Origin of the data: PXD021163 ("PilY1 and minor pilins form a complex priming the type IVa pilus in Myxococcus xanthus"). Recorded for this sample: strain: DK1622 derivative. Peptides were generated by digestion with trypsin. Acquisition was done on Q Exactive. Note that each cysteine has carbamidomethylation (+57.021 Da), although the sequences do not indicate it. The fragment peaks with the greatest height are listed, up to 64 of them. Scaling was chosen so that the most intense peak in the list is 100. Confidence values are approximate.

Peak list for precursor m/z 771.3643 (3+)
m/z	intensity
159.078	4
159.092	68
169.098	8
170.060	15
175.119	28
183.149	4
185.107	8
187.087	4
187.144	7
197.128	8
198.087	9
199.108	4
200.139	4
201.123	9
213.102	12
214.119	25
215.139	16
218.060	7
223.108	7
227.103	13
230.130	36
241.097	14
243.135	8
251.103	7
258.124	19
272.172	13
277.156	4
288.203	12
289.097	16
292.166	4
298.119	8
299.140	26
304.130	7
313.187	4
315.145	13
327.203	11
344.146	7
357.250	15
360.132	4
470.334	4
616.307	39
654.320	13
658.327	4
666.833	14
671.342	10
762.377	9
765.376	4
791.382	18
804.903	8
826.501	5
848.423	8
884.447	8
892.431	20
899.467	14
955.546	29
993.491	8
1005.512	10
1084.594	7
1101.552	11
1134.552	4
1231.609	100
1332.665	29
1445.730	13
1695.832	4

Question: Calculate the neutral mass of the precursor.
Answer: M = (m/z − 1.00728) × 3 = 2311.071 Da.

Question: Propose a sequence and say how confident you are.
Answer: WAGCAASYLTPELTHNTTYR - 0.99

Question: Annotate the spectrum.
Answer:
175.119	y1
654.320	y5
791.382	y6
892.431	y7
1005.512	y8
1134.552	y9
1231.609	y10
616.307	y10²⁺
1332.665	y11
666.833	y11²⁺
1445.730	y12
804.903	y13²⁺
1695.832	y14
848.423	y14²⁺
258.124	b2
315.145	b3
658.327	y11-NH3²⁺
230.130	a2
159.078	internal-AS
187.144	internal-LT-CO
197.128	internal-LT-H2O
199.108	internal-TP
215.139	internal-LT
218.060	internal-GC
223.108	internal-SY-CO
227.103	internal-PE
243.135	internal-EL
251.103	internal-SY
277.156	internal-YL
289.097	internal-AGC
360.132	internal-AGCA
159.092	imm W

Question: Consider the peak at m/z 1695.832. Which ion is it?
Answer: m/z 1695.832 is assigned as y14, that is, the last 14 residues (SYLTPELTHNTTYR), charge 1+.

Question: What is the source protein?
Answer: Conserved domain protein (MXAN_4798, Q1D314), residues 917 to 936.

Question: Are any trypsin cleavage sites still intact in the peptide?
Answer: Missed sites: 0.